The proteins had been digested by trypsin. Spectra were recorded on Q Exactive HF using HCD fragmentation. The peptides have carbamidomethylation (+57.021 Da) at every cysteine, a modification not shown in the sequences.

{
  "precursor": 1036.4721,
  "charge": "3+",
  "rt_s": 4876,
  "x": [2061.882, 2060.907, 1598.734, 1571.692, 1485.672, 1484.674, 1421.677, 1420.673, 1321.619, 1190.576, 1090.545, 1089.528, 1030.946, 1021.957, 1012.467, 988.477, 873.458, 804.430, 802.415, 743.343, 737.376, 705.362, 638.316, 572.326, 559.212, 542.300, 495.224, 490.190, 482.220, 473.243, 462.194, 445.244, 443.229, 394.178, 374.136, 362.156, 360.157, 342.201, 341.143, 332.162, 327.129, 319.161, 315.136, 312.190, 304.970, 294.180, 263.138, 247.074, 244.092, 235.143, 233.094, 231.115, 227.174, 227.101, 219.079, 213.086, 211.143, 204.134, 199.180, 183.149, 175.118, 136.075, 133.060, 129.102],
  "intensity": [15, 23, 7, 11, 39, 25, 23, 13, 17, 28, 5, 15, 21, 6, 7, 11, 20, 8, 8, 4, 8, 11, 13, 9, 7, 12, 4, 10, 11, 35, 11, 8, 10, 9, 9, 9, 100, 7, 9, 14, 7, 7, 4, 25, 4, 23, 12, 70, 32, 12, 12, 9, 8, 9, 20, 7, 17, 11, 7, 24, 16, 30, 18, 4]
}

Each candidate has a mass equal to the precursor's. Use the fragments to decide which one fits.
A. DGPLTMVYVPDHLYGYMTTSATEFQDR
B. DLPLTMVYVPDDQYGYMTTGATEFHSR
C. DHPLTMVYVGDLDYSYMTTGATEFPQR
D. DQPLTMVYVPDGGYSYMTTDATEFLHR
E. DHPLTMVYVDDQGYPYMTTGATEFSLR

Answer: D, DQPLTMVYVPDGGYSYMTTDATEFLHR.

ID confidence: firm
Marked peaks:
y12 13C 1485.67
b2 244.09
imm. Y 136.08
y10 1190.58
y12 1484.67
int. PLT 312.19
int. PLT-H2O 294.18
y18 2060.91
y18++ 1030.95
y7 873.46
y11 1321.62
y1 175.12
y9 1089.53
int. TMV 332.16
int. PLTMV 542.30
int. PLTMVY 705.36
y13 1571.69
y8 988.48
int. PDGGY 490.19
int. PLTM 443.23
y4 572.33
int. MVY 394.18
b3 341.14
int. LTMV 445.24
y6 802.42
int. PDGG 327.13
y18-H2O++ 1021.96
int. TMVY 495.22